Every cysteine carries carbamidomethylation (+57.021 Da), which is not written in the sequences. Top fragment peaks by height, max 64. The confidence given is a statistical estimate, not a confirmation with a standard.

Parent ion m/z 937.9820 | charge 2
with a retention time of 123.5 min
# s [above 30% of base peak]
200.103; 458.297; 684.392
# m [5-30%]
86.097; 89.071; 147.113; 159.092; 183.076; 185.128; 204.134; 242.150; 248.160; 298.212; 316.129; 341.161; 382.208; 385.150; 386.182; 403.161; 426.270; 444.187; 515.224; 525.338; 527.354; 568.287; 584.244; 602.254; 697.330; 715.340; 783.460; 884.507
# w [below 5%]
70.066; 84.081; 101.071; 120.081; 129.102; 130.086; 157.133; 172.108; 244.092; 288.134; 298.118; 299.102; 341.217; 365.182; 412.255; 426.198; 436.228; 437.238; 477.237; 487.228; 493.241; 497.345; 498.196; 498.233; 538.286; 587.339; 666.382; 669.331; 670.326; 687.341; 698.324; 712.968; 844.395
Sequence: AQWESLFETVPEPLTK [99%]
Formula: C87H131N19O27 | Theoretical neutral mass: 1873.9462 Da | Precursor error: +1.7 ppm | Bonds covered: 12 of 15
Fragment ions: y(1) at 147.113, y(2) at 248.160, y(4) at 458.297, y(5) at 587.339, y(6) at 684.392, y(7) at 783.460, y(8) at 884.507, b(2) at 200.103, b(3) at 386.182, b(4) at 515.224, b(5) at 602.254, b(6) at 715.340, y(1)-H2O at 129.102, y(1)-NH3 at 130.086, y(6)-H2O at 666.382, b(2)-NH3 at 183.076, b(4)-NH3 at 498.196, b(5)-H2O at 584.244, b(6)-H2O at 697.330, b(7)-H2O at 844.395, a(2) at 172.108, a(4) at 487.228, a(6) at 687.341, int WE-CO at 288.134, int WE-H2O at 298.118, int WE at 316.129, int WES-H2O at 385.150, int WES at 403.161, int PEPL at 437.238, int QWE at 444.187, int ESLF at 477.237, int PEPLT at 538.286, imm. P at 70.066, imm. K-NH3 at 84.081, imm. L/I at 86.097, imm. Q at 101.071, imm. F at 120.081, imm. W at 159.092

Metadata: Sample from Cryptococcus neoformans VNI. Sample details: strain: clinical isolate 2807 (VNI); material: cytoplasmic protein extract of yeast cells; medium: minimal medium. Proteolytic enzyme: trypsin. Acquisition was done on Q Exactive HF.